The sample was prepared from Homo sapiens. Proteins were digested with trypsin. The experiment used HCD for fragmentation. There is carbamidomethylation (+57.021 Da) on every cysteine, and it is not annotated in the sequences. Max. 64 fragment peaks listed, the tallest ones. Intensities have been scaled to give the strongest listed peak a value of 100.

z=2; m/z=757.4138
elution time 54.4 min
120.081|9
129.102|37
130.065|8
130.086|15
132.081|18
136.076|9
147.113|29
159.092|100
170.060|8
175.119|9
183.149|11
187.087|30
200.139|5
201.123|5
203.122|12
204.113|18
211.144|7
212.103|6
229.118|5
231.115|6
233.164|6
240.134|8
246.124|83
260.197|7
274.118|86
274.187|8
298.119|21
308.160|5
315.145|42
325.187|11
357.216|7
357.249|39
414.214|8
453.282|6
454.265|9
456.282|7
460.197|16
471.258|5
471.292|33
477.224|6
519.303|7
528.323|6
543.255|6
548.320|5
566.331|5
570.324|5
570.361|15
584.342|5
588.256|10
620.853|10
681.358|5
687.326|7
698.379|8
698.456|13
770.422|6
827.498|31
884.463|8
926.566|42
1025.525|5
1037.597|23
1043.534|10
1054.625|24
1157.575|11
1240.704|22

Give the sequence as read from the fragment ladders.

The precursor has m/z 757.4138 and charge 2+, which gives a neutral mass of 1512.813 Da.

y ladder as read from the C-terminus, with water plus a proton (19.018) as the base:
y1 147.113: +128.095 = K
y2 260.197: +113.084 = L/I
y3 357.249: +97.052 = P
y4 471.292: +114.043 = N
y5 570.361: +99.069 = V
y6 698.456: +128.095 = K
y7 827.498: +129.042 = E
y8 926.566: +99.068 = V
y9 1054.625: +128.059 = Q
y10 1240.704: +186.079 = W
Going from the last y ion to the whole peptide (MH+): 273.12 = a gap consistent with C(+57.02) + L/I, or S + W

Starting from a proton (1.007), the b series reads from the N-terminus:
b2 274.118: +273.111 = a gap consistent with C(+57.02) + L/I, or S + W
b3 460.197: +186.079 = W
b4 588.256: +128.059 = Q
b5 687.326: +99.070 = V
b? 1043.534: +356.208 = residues not identified by this step
b? 1157.575: +114.041 = N
From the last b ion up to MH+ less water: 338.23 = residues not identified by this step

These singly charged ions give only part of the sequence: [273.111 Da]WQVEKVNPLK. I and L are not distinguished.

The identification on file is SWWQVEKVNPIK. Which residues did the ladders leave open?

SW weighs 273.111, for the gap of 273.111.
Whole peptide: calculated 1512.809 Da, measured 1512.813.

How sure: 0.99
Fragment assignments:
129.102: y1-H2O
130.086: y1-NH3
147.113: y1
159.092: imm. W
183.149: int. PI-CO
201.123: int. VE-CO
211.144: int. PI
212.103: int. NP
229.118: int. VE
246.124: a2
260.197: y2
274.118: b2
315.145: int. WQ
325.187: int. NPI
357.216: int. VEK
357.249: y3
414.214: int. WQV
453.282: y4-H2O
454.265: y4-NH3
456.282: int. VEKV
460.197: b3
471.258: int. EKVN
471.292: y4
519.303: y9-NH3^2
543.255: int. WQVE
570.361: y5
588.256: b4
620.853: y10^2
687.326: b5
698.456: y6
827.498: y7
926.566: y8
1025.525: b8-H2O
1037.597: y9-NH3
1043.534: b8
1054.625: y9
1157.575: b9
1240.704: y10